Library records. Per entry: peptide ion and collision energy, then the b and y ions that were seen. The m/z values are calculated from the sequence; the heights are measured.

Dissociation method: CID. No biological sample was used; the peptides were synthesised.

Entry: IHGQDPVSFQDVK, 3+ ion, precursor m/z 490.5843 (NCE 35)
147.113/1 (y_1),181.108/1 (y_3++),245.137/1 (y_4++),246.181/5 (y_2),251.150/1 (b_2),276.132/2 (b_5++),308.172/1 (b_3),318.671/2 (y_5++)
324.659/21 (b_6++),361.208/12 (y_3),362.187/25 (y_6++),374.193/80 (b_7++),417.709/18 (b_8++),436.230/1 (b_4),460.248/9 (y_8++),517.761/1 (y_9++)
551.257/9 (b_5),555.272/3 (b_10++),581.791/3 (y_10++),610.301/1 (y_11++),612.786/8 (b_11++),636.335/12 (y_5),648.310/25 (b_6),662.320/9 (b_12++)
678.831/1 (y_12++),723.367/100 (y_6),747.378/12 (b_7),822.436/2 (y_7),834.410/1 (b_8),919.488/1 (y_8),981.479/1 (b_9),1109.537/1 (b_10)
1224.564/1 (b_11)

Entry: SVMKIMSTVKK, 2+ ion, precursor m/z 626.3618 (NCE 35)
187.108/5 (b_2),275.208/15 (y_2),280.167/2 (b_5++),318.148/6 (b_3),347.202/4 (y_6++),374.276/4 (y_3),389.204/2 (b_7++),403.744/3 (y_7++)
439.727/2 (b_8++),446.243/12 (b_4),467.791/24 (y_8++),475.324/8 (y_4),489.262/4 (b_9++),533.312/94 (y_9++),553.309/13 (b_10++),559.327/47 (b_5)
562.356/67 (y_5),582.846/12 (y_10++),690.368/19 (b_6),693.396/81 (y_6),777.400/12 (b_7),806.480/100 (y_7),878.447/7 (b_8),934.575/33 (y_8)
977.516/33 (b_9),1065.616/27 (y_9),1105.611/32 (b_10),1164.684/1 (y_10)

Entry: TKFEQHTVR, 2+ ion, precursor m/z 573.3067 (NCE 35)
175.119/7 (y_1),230.150/18 (b_2),274.187/10 (y_2),375.235/9 (y_3),377.218/15 (b_3),386.193/10 (b_6++),436.717/9 (b_7++),458.735/38 (y_7++)
486.251/7 (b_8++),506.261/12 (b_4),512.294/25 (y_4),522.783/10 (y_8++),634.320/14 (b_5),640.353/28 (y_5),769.395/35 (y_6),771.378/15 (b_6)
872.426/7 (b_7),916.464/100 (y_7),971.495/28 (b_8)

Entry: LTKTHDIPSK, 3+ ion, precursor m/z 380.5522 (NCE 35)
147.113/5 (y_1),166.102/1 (y_3++),172.121/1 (b_3++),215.139/9 (b_2),234.145/3 (y_2),291.174/6 (b_5++),331.198/27 (y_3),343.234/8 (b_3)
348.687/27 (y_6++),399.211/14 (y_7++),405.229/16 (b_7++),444.282/29 (y_4),463.259/39 (y_8++),497.272/12 (b_9++),513.783/100 (y_9++),559.309/10 (y_5)
581.341/2 (b_5),696.367/7 (y_6),797.415/3 (y_7),809.452/2 (b_7),906.504/1 (b_8),925.510/1 (y_8)

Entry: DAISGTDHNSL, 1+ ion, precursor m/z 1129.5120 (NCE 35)
333.177/1 (y_3),387.187/1 (b_4),444.209/1 (b_5),470.236/27 (y_4),545.257/1 (b_6),585.263/11 (y_5),660.284/3 (b_7),686.310/7 (y_6)
743.332/26 (y_7),797.342/61 (b_8),830.364/79 (y_8),911.385/100 (b_9),943.448/28 (y_9),998.417/76 (b_10),1014.485/75 (y_10)

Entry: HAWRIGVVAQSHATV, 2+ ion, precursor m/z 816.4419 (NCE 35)
290.171/1 (y_3),357.182/1 (y_7++),395.183/2 (b_3),427.230/4 (y_4),456.251/1 (y_9++),460.267/2 (b_8++),514.262/5 (y_5),541.304/1 (y_11++)
551.284/8 (b_4),559.815/3 (b_10++),603.331/6 (b_11++),619.354/1 (y_12++),642.321/6 (y_6),664.368/12 (b_5),671.860/42 (b_12++),707.379/100 (b_13++)
712.394/13 (y_13++),713.358/22 (y_7),721.389/7 (b_6),747.912/12 (y_14++),757.902/70 (b_14++),820.458/3 (b_7),911.495/2 (y_9),919.526/29 (b_8)
968.516/7 (y_10),990.563/14 (b_9),1081.600/5 (y_11),1118.622/22 (b_10),1205.654/11 (b_11),1237.701/5 (y_12),1342.713/1 (b_12),1423.781/7 (y_13)
1494.818/1 (y_14)

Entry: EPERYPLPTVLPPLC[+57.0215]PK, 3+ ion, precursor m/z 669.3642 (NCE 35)
227.103/1 (b_2),244.166/1 (y_2),259.144/1 (y_4++),307.670/1 (y_5++),338.158/1 (b_5++),356.145/17 (b_3),356.197/17 (y_6++),404.196/1 (y_3)
412.739/4 (y_7++),443.227/1 (b_7++),462.273/1 (y_8++),491.753/1 (b_8++),512.246/1 (b_4),512.797/1 (y_9++),517.280/1 (y_4),542.277/1 (b_9++)
561.323/27 (y_10++),591.811/9 (b_10++),614.333/6 (y_5),617.865/1 (y_11++),648.353/58 (b_11++),696.880/1 (b_12++),711.386/100 (y_6),745.406/1 (b_13++)
772.362/1 (b_6),824.470/16 (y_7),881.963/1 (b_15++),885.446/6 (b_7),890.495/1 (y_15++),923.538/2 (y_8),930.490/1 (b_16++),939.021/1 (y_16++)
1024.586/1 (y_9),1083.547/1 (b_9),1121.639/2 (y_10),1182.615/1 (b_10),1234.723/1 (y_11),1295.699/1 (b_11),1331.776/1 (y_12)

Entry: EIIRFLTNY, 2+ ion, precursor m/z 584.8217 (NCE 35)
182.081/15 (y_1),243.134/9 (b_2),296.124/43 (y_2),330.197/1 (b_5++),356.218/4 (b_3),397.172/96 (y_3),407.216/1 (y_6++),437.263/2 (b_7++)
463.758/4 (y_7++),494.285/50 (b_8++),510.256/14 (y_4),512.319/16 (b_4),520.300/2 (y_8++),657.324/22 (y_5),659.388/8 (b_5),772.472/100 (b_6)
813.425/27 (y_6),873.519/49 (b_7),926.509/26 (y_7),987.562/23 (b_8),1039.594/1 (y_8)

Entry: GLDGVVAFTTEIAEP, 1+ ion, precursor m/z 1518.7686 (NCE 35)
759.404/6 (b_8),860.451/2 (b_9),1077.546/2 (y_10),1090.542/5 (b_11),1176.615/1 (y_11),1203.626/17 (b_12),1233.636/10 (y_12),1274.663/19 (b_13)
1348.663/3 (y_13),1403.705/100 (b_14)

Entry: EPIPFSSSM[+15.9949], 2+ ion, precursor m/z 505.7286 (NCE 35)
166.053/21 (y_1),227.103/23 (b_2),253.085/14 (y_2),340.117/33 (y_3),340.187/33 (b_3),427.149/27 (y_4),437.239/2 (b_4),574.218/2 (y_5)
584.308/21 (b_5),671.271/100 (y_6),671.340/100 (b_6),758.372/16 (b_7),784.355/2 (y_7),845.404/33 (b_8),881.407/1 (y_8)